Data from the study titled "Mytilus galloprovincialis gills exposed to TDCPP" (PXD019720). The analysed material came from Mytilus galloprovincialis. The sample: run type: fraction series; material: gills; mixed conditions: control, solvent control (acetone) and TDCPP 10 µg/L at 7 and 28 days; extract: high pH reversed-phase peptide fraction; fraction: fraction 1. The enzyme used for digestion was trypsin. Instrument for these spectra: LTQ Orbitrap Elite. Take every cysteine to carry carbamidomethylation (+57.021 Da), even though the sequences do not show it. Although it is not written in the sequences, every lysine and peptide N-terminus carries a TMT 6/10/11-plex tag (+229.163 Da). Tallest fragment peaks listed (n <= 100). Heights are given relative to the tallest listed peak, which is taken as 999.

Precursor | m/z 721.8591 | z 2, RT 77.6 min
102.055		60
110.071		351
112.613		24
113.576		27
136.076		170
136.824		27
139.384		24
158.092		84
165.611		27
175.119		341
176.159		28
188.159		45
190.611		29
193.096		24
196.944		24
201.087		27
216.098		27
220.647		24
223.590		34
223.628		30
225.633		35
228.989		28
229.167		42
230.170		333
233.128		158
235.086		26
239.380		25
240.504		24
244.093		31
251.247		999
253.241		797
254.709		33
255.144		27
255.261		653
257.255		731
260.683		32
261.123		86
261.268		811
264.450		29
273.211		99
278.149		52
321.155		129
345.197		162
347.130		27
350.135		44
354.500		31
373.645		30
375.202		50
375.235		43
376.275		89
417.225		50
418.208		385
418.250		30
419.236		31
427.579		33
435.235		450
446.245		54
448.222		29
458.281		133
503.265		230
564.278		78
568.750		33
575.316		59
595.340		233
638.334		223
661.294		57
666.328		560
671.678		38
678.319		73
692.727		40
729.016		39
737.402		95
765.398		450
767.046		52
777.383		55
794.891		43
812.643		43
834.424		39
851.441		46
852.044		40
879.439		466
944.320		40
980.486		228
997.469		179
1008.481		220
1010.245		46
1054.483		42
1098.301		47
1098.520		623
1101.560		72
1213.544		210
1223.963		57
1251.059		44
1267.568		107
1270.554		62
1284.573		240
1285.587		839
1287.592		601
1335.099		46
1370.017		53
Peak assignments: 175.119 -> y(1) +R, 435.235 -> y(3) +PY, 564.278 -> y(4) +E, 678.319 -> y(5) +N, 777.383 -> y(6) +V, 997.469 -> y(8) +GY, 1098.520 -> y(9) +T, 345.197 -> b(1) +D, 446.245 -> b(2) +T, 503.265 -> b(3) +G, 666.328 -> b(4) +Y, 765.398 -> b(5) +V, 879.439 -> b(6) +N, 1008.481 -> b(7) +E, 158.092 -> y(1)-17, 321.155 -> y(2)-17, 417.225 -> y(3)-18, 418.208 -> y(3)-17, 661.294 -> y(5)-17, 418.250 -> a(2), 638.334 -> a(4), 737.402 -> a(5), 851.441 -> a(6), 980.486 -> a(7), 102.055 -> immonium E, 136.076 -> immonium Y, 230.170 -> cleaved tag
Suggested sequence: DTGYVNEPYR
Posterior probability: 99%
Mods: only the fixed ones | Formula: C61[13C]4H96N15[15N]O21 | Calculated monoisotopic mass: 1441.7040 Da | Mass error: -0.3 ppm | Share of listed intensity explained: 39% | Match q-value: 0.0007 | Protein: Uncharacterized protein (AM593_08280, A0A3L5TT80) | Protein positions: 144-153